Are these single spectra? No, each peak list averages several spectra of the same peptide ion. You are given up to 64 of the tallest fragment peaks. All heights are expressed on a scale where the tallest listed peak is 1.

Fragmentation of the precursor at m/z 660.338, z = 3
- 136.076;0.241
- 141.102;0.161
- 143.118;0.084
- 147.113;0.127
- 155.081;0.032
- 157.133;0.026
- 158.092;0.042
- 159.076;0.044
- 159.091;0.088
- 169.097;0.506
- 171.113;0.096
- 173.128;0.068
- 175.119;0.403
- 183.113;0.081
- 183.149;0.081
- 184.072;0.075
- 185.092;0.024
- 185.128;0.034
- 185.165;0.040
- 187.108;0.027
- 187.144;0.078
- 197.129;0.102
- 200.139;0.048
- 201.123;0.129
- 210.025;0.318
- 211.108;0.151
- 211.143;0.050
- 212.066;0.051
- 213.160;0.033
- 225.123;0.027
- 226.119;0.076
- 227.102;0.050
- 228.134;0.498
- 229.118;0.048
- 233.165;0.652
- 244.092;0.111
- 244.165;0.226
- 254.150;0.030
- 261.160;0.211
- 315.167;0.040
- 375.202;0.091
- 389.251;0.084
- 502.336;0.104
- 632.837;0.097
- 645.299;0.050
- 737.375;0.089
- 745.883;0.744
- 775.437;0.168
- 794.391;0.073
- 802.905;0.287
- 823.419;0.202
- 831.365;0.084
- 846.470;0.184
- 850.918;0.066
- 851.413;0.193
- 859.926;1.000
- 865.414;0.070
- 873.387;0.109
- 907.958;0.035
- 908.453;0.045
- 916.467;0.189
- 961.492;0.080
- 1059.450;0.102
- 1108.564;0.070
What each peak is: 175.119 [y1 +R], 389.251 [y3 +TL], 502.336 [y4 +L], 775.437 [y7 +DGT], 846.470 [y8 +A], 961.492 [y9 +D], 1108.564 [y10 +F], 632.837 [y11^2+ +R], 745.883 [y13^2+ +PE], 802.905 [y14^2+ +N], 859.926 [y15^2+ +N], 916.467 [y16^2+ +L], 261.160 [b2 +FL], 375.202 [b3 +N], 158.092 [y1-NH3], 737.375 [y13-NH3^2+], 794.391 [y14-NH3^2+], 850.918 [y15-H2O^2+], 851.413 [y15-NH3^2+], 907.958 [y16-NH3^2+], 233.165 [a2], 159.076 [int(GT)], 200.139 [int(LN-CO)], 227.102 [int(PE)], 228.134 [int(LN)], 244.092 [int(ADG)], 645.299 [int(PERFD)], 908.453 [y16-NH3^2+ iso1]
Possible sequences: {"FLNNPERFDADGTLTLR": 0.99}
Mods: none; Formula: C87H135N25O28; Calculated monoisotopic mass: 1977.9908 Da; Cleavages seen: 12 of 16; Protein: Putative oxidoreductase YgfK (ygfK, Q46811); Residues: 736-752; Order not fixed by the main ion series: P5-E6, D11-T13, T15-L16

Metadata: Sample organism: Escherichia coli. Which fragmentation method? HCD.